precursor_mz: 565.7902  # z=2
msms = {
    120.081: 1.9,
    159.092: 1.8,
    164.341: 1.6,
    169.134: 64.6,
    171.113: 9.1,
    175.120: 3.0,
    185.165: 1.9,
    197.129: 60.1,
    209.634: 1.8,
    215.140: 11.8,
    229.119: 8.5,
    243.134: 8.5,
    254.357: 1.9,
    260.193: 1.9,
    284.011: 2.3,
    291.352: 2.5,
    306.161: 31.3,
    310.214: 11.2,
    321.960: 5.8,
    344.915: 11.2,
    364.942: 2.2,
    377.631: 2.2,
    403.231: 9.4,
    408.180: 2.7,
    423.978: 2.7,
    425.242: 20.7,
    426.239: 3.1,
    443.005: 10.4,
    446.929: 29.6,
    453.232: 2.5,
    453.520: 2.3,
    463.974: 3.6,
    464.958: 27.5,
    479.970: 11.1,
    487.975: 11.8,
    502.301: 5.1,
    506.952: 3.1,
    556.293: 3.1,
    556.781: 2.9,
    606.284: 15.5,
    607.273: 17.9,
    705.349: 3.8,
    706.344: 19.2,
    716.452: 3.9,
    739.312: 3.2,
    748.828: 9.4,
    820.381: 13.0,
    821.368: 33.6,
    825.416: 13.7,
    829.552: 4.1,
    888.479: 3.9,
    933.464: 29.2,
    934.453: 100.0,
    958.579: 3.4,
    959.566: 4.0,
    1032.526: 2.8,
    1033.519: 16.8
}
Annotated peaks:
Imm-W: 159.092
a2: 169.134
y1: 175.120
b2: 197.129
internal-LD: 229.119
y2: 306.161
b3: 310.214
b4: 425.242
p-H2O(2+): 556.781
y4: 607.273
y5: 706.344
y6: 821.368
b7: 825.416
y7: 934.453
y8: 1033.519
Candidates:
#1 PVLDVWN[Deamidated]MR, probability 99%
Mods: deamidation on N7
Mass error: +6.0 ppm
Intensity explained: 58%
Bonds covered: 7 of 8
Source protein: NADH dehydrogenase [ubiquinone] 1 beta subcomplex subunit 11, mitochondrial (NDUFB11, Q9NX14)
Position in protein: 80-88
Observed mass: 1129.566 Da
Residues the ladder does not order: W6-N7

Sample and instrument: The sample analysed here came from Homo sapiens. Fragmentation was carried out by HCD.